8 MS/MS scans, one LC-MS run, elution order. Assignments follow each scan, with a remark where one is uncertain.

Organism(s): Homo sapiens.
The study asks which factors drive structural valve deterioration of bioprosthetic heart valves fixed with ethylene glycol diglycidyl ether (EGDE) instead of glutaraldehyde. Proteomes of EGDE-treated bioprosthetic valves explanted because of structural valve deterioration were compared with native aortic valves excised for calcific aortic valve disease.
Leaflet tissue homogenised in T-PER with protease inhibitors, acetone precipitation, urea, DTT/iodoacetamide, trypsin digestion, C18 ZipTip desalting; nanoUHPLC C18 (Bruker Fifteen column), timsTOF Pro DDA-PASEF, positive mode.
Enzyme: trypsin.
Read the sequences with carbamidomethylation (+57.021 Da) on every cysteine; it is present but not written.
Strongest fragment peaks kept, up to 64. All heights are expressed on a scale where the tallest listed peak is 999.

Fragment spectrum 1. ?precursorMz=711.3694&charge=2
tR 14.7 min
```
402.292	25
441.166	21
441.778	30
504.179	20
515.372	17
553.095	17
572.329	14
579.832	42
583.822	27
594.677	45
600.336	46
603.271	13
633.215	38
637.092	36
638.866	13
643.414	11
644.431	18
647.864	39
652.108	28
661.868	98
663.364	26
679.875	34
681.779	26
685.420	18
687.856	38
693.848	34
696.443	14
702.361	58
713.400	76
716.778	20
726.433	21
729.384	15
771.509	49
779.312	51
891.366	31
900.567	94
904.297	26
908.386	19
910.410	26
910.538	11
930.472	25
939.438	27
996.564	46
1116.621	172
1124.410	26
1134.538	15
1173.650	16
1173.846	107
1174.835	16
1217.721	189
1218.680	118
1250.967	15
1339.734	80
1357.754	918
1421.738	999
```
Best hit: GM[Oxidation]TSEEKEILIR
Estimated confidence: 90%
Assignments: y7-H2O 2+ 441.778 | b5-H2O 504.179 | y10-H2O 2+ 600.336 | b6-H2O 633.215 | y5 643.414 | prec-H2O 2+ 702.361 | y6 771.509 | b7 779.312 | y7 900.567 | y9 1116.621 | b10 1134.538 | prec 1421.738

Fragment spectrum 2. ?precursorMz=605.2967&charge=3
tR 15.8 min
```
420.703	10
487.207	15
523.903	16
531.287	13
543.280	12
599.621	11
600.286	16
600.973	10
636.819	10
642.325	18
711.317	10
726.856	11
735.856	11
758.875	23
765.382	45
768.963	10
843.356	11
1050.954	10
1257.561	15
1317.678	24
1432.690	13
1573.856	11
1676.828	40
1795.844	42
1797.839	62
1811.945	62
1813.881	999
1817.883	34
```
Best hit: HFPDRETWVDAERR
Estimated confidence: 90%
Assignments: prec-NH3 3+ 599.621 | y12 2+ 765.382 | y10 1317.678 | y11 1432.690 | y13 1676.828 | prec 1813.881

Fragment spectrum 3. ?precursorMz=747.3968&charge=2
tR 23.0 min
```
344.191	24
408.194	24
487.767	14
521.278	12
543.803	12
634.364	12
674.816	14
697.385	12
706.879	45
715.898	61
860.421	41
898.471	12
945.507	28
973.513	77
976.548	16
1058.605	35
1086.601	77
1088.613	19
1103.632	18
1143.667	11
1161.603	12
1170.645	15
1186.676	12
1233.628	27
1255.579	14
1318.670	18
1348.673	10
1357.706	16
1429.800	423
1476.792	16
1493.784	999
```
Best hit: IRYYTYLIM[Oxidation]NK
Estimated confidence: 90%
Assignments: y3-CH4SO 344.191 | y3 408.194 | y4 521.278 | b8 2+ 543.803 | y5 634.364 | b6 860.421 | y7 898.471 | b7 973.513 | a8 1058.605 | b8 1086.601 | b9 1233.628 | prec 1493.784

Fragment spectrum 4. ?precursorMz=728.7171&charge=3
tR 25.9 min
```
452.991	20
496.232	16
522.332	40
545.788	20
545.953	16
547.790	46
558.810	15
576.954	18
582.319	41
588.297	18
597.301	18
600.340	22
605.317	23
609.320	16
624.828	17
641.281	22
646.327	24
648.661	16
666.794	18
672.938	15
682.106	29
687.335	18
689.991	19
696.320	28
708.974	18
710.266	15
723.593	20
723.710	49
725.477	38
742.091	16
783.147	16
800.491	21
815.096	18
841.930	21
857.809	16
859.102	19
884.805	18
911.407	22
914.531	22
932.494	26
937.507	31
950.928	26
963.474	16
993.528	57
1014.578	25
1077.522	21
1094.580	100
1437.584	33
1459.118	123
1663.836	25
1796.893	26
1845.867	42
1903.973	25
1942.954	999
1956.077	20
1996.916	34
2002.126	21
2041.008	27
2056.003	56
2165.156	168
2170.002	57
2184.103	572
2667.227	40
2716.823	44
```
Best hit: KIPYKGGNTMTGDAIDYLVK
Estimated confidence: 90%
Assignments: y4 522.332 | b10 2+ 545.788 | y10 2+ 547.790 | b12 2+ 624.828 | y16 2+ 841.930 | y18-NH3 2+ 963.474 | y9 993.528 | y10 1094.580 | y18 1942.954 | y19 2056.003

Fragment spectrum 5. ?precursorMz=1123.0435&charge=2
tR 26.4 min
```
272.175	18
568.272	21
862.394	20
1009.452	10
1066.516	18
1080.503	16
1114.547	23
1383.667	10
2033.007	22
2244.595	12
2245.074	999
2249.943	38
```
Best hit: NPLGEGPVSNTVAFSTESADPR
Estimated confidence: 90%
Assignments: y2 272.175 | b6 568.272 | y8 862.394 | y9 1009.452 | b11 1066.516 | y10 1080.503 | prec-NH3 2+ 1114.547 | b14 1383.667 | prec 2245.074

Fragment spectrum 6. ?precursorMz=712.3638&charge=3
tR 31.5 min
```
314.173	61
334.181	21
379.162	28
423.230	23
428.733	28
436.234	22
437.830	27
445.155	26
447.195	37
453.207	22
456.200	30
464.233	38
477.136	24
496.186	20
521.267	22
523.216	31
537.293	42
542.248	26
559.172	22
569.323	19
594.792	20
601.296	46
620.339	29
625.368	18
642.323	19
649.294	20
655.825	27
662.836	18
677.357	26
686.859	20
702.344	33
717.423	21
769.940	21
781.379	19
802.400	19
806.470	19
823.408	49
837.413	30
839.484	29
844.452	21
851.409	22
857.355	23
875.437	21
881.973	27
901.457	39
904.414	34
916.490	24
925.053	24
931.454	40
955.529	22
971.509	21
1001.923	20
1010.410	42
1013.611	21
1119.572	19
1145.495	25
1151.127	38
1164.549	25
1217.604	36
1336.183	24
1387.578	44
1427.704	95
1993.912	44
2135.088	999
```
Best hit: AYVPPKDLSFSEVTSYGFK
Estimated confidence: 60%
Assignments: b3 334.181 | b11-NH3 2+ 594.792 | y5 601.296 | y6 702.344 | b15-H2O 2+ 802.400 | y16 2+ 901.457 | b9 971.509 | y10 1164.549

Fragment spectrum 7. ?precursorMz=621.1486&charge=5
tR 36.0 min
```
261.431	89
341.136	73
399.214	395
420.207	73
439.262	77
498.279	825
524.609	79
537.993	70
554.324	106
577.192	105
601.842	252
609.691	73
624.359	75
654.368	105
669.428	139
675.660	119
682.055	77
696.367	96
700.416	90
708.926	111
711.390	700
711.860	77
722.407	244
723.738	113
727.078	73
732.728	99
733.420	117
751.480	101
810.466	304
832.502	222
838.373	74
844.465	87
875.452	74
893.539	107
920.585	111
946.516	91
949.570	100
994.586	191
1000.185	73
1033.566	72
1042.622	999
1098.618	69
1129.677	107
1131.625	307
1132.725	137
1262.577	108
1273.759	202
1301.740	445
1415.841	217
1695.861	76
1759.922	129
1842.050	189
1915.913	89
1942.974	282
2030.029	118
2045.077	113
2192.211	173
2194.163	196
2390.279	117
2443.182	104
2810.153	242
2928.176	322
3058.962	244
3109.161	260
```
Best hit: QVRPIVGPFHAVLKLEMNYVVGGVVSHR
Estimated confidence: 90%
Assignments: y3 399.214 | y4 498.279 | b11 2+ 601.842 | y6 654.368 | y7 711.390 | y8 810.466 | y15 2+ 844.465 | b9 994.586 | b10 1131.625 | a12 1273.759 | b12 1301.740

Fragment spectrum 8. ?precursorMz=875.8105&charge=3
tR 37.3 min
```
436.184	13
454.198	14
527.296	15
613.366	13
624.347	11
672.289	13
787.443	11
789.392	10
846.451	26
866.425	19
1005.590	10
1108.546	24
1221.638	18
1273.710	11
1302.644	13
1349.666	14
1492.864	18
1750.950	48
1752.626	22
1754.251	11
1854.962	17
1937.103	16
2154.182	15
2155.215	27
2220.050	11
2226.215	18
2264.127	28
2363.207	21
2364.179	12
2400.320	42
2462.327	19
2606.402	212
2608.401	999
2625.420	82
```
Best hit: QPSSAFAAFVKRAPSTWLTAYVVK
Estimated confidence: 60%
Assignments: b5-NH3 454.198 | y11-NH3 2+ 624.347 | b7-NH3 672.289 | y17 1937.103 | y19 2155.215 | y20 2226.215 | b21-NH3 2264.127 | b22-NH3 2363.207 | y22 2400.320 | b23-NH3 2462.327 | prec 2625.420